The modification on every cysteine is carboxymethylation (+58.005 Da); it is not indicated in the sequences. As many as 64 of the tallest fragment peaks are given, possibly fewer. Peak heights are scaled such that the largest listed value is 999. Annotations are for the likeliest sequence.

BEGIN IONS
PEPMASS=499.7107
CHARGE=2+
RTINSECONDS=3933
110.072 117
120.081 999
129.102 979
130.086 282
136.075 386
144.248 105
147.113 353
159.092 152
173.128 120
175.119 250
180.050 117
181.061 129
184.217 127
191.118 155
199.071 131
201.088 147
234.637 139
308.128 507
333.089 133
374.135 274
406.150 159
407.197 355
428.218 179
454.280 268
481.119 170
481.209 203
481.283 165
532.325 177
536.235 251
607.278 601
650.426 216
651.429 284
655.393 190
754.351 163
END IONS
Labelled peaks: F immonium (120.081), y1-H2O (129.102), y1-NH3 (130.086), y1 (147.113), int AE (201.088), y2 (308.128), b3-H2O (374.135), y3 (407.197), y4 (536.235), y5 (607.278), y6 (754.351)
Peptide matches:
1. EDFAEVCK 99%
Chemical formula: C42H63N9O17S; Theoretical neutral mass: 997.4063 Da; Intensity explained: 55%; Cleavages seen: 6 of 7; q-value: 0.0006; Protein match: Multiple myeloma tumor-associated protein 2 (MMTAG2, Q9BU76); Taxon: Homo sapiens; Observed mass: 997.407 Da

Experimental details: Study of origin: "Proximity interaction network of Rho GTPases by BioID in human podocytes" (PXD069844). This one is from Homo sapiens. Recorded for this sample: material: immortalized podocytes, streptavidin pulldown. Digestion of the proteins employed trypsin. The instrument used was Orbitrap Fusion.